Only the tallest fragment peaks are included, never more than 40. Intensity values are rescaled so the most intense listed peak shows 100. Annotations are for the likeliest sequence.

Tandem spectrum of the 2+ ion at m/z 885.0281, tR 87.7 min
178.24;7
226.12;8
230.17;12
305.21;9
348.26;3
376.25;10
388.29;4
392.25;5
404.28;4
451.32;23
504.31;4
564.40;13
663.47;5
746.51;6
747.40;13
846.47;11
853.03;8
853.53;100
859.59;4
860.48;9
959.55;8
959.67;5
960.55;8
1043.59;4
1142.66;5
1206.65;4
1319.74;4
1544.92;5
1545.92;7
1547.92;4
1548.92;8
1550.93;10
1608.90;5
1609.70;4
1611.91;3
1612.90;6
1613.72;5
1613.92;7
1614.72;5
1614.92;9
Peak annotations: 451.32 is y1; 564.40 is y2; 663.47 is y3; 376.25 is b1; 504.31 is b2; 747.40 is b4; 846.47 is b5; 959.55 is b6; 746.51 is y4-CH4SO; 859.59 is y5-CH4SO; 348.26 is a1; 853.03 is parent-CH4SO 2+; 305.21 is intact tag; 960.55 is b6 13C
Possible identities: {"[+304.2071]-AQQDVIM[+15.9949]VLK[+304.2071]": "firm"}
Mods: a TMTpro tag on the N-terminus, oxidation on M7 and a TMTpro tag on K10 | Monoisotopic mass: 1768.0414 Da | Share of listed intensity explained: 33% | Cleavages seen: 8 of 9 | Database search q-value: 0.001 | Protein: Lipopolysaccharide-responsive and beige-like anchor protein (LRBA, P50851) | Location: 2504-2513 | Protein's organism: Homo sapiens | Observed mass: 1768.042 Da | Residues the ladder does not order: Q3-D4

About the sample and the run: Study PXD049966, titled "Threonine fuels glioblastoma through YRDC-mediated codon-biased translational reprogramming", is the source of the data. Organism of origin: Homo sapiens. Conditions of this sample: strain: GSC456; material: glioblastoma stem cells; health: glioblastoma; fraction: 04. The digesting enzyme was trypsin. Spectra were recorded on Orbitrap Fusion Lumos using HCD fragmentation.